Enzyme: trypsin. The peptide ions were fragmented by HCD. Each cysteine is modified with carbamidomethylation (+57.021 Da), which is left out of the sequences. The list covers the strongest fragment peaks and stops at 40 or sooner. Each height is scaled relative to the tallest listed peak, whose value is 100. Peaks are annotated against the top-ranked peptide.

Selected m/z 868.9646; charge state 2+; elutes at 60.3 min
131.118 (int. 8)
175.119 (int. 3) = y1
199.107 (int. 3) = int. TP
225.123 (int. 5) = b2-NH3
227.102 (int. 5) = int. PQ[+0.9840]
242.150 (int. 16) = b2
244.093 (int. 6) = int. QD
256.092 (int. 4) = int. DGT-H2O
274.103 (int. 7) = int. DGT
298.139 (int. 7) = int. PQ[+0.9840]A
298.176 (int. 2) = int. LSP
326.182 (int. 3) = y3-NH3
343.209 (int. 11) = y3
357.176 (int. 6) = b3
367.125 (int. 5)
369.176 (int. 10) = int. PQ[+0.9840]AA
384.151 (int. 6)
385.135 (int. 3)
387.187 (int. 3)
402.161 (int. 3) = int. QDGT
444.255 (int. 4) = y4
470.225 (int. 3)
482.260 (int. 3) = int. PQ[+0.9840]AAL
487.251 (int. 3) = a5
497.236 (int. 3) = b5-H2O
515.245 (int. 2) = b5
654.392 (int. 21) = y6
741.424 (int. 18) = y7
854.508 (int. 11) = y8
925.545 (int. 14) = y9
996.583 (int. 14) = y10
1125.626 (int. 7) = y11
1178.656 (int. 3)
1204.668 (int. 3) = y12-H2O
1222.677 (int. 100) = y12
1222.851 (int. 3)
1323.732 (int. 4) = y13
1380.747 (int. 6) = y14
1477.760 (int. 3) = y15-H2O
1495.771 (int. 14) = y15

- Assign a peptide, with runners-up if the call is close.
  1. LQDGTPQ[+0.9840]AALSPLTPAR (prob. 0.99)

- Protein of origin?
  Smoothelin (SMTN, P53814), residues 347 to 363.

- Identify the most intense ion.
  m/z 1222.677 corresponds to y12, i.e. the last 12 residues (PQAALSPLTPAR), charge 1+.